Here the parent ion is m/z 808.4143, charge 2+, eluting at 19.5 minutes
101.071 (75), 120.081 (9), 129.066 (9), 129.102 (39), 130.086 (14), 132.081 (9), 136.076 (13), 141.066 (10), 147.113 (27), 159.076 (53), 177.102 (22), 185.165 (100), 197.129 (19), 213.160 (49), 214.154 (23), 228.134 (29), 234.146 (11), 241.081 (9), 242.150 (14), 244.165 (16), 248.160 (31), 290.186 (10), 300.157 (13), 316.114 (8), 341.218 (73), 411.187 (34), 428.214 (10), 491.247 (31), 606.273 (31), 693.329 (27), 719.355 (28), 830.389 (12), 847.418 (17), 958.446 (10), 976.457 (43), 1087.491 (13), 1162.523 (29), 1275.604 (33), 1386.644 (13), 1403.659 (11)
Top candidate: IVQLE(cam)EQLDNETK (confidence 0.90)
Precursor mass error: +2.5 ppm
Explained intensity: 77%
Bonds covered: 10 of 12
Source protein: Myosin-9 (PAL_GLEAN10015410, L5KG11)
Location: 1837-1849
Observed mass: 1614.814 Da
Fragment matches: {"101.071": "imm. Q", "129.102": "y1-H2O", "130.086": "y1-NH3", "147.113": "y1", "185.165": "a2", "213.160": "b2", "214.154": "internal QL-CO", "228.134": "internal VQ", "242.150": "internal QL", "248.160": "y2", "300.157": "internal LE(cam)", "316.114": "internal E(cam)E", "341.218": "b3", "428.214": "internal QLE(cam)", "491.247": "y4", "606.273": "y5", "693.329": "y11-H2O 2+", "719.355": "y6", "830.389": "y7-NH3", "847.418": "y7", "958.446": "y8-H2O", "976.457": "y8", "1162.523": "y9", "1275.604": "y10", "1386.644": "y11-NH3", "1403.659": "y11"}

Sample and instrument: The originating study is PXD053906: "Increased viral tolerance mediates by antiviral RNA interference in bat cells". Sample from Pteropus alecto. The sample: strain: PaKi (bat kidney cell line); material: cell lysate immunoprecipitate; treatment: Sindbis virus (SINV-GFP) infection; dose: MOI 0.5; time: 24 h post infection; extract: J2 anti-dsRNA antibody pull-down. Protease: trypsin. The mass spectrometer used was Q Exactive HF, with HCD as the fragmentation method.